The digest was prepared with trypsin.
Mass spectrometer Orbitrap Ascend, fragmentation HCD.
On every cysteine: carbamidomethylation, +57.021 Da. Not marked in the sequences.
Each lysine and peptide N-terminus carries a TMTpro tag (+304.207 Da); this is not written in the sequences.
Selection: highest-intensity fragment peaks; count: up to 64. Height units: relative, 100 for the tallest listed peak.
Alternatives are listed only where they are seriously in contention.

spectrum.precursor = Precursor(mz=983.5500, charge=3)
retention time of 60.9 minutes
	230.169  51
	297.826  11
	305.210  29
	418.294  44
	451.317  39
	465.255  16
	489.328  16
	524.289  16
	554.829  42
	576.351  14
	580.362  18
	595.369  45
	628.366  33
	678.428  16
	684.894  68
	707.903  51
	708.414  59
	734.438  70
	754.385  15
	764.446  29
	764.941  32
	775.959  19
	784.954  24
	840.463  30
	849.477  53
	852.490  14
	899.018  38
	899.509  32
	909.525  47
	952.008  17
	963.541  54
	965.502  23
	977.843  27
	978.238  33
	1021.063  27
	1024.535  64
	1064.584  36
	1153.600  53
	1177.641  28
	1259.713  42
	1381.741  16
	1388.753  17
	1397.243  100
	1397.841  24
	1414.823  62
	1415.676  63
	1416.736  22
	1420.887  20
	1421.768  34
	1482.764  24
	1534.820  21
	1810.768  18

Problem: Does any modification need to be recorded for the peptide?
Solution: None to report.

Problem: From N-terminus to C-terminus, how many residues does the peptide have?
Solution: Residue count: 20.

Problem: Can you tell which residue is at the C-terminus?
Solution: K, lysine.

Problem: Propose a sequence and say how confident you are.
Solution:
1. QKGADFLVTEVENGGSLGSK | 99%

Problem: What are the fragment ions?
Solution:
451.317,y1
595.369,y3
909.525,y7
554.829,b5^2+
628.366,b6^2+
734.438,b8^2+
784.954,b9^2+
849.477,b10^2+
899.018,b11^2+
963.541,b12^2+
1177.641,b17^2+
775.959,b9-H2O^2+
305.210,intact tag

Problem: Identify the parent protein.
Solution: Pyruvate kinase PKM (PKM, P14618, Homo sapiens), residues 187 to 206.

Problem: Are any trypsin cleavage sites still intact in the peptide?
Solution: Missed sites: 1, after K2.